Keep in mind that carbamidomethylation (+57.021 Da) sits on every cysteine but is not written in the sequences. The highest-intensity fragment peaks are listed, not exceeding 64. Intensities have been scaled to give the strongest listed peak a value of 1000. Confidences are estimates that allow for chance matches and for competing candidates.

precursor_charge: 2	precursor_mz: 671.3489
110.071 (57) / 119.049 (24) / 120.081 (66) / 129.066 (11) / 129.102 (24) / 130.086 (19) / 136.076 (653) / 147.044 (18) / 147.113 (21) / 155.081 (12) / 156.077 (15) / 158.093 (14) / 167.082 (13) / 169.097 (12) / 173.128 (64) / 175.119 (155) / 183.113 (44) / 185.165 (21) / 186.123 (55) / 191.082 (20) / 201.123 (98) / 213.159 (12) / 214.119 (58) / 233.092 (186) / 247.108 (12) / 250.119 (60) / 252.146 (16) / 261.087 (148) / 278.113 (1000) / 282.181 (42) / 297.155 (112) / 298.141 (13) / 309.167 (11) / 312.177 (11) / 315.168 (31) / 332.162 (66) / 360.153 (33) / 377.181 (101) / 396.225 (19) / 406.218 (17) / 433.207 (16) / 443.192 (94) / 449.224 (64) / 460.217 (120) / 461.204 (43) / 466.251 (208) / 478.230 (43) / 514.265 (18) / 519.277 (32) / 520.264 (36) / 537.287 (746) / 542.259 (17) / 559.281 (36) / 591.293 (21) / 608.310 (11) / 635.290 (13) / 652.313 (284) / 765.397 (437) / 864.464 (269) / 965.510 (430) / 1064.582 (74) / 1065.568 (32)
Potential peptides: {"YNVTVIDAPGHR": "99%"}
Modifications: none
Formula: C59H92N18O18
Calculated mass: 1340.6837 Da
Matched intensity: 87%
Bonds covered: 9 of 11
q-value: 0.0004
Protein: Elongation factor 1-alpha (DASC09_009800, A0AAV5QFD5)
Location: 85-96
Matched peaks:
* 175.119 = y1 +R
* 312.177 = y2 +H
* 466.251 = y4 +PG
* 537.287 = y5 +A
* 652.313 = y6 +D
* 765.397 = y7 +I
* 864.464 = y8 +V
* 965.510 = y9 +T
* 1064.582 = y10 +V
* 278.113 = b2 +YN
* 377.181 = b3 +V
* 478.230 = b4 +T
* 158.093 = y1-NH3
* 449.224 = y4-NH3
* 520.264 = y5-NH3
* 635.290 = y6-NH3
* 261.087 = b2-NH3
* 360.153 = b3-NH3
* 460.217 = b4-H2O
* 461.204 = b4-NH3
* 559.281 = b5-H2O
* 250.119 = a2
* 155.081 = int. PG
* 169.097 = int. AP
* 173.128 = int. VT-CO
* 183.113 = int. VT-H2O
* 185.165 = int. VI-CO
* 186.123 = int. NV-CO
* 201.123 = int. VT
* 213.159 = int. VI
* 214.119 = int. NV
* 297.155 = int. NVT-H2O
* 315.168 = int. NVT
* 110.071 = imm H
* 136.076 = imm Y

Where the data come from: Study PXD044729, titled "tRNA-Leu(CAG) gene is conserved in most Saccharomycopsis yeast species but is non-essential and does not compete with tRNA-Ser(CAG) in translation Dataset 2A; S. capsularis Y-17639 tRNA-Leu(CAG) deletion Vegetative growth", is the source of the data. The sample derives from Saccharomycopsis capsularis. Sample details: strain: NRRL Y-17639; genotype: tRNA-Leu(CAG) deletion; material: cells; medium: YPD agar; time: 3 days vegetative growth. Cleavage enzyme: trypsin. Mass spectrometer used: Q Exactive. Note that fragments of known charge are reported as if singly charged.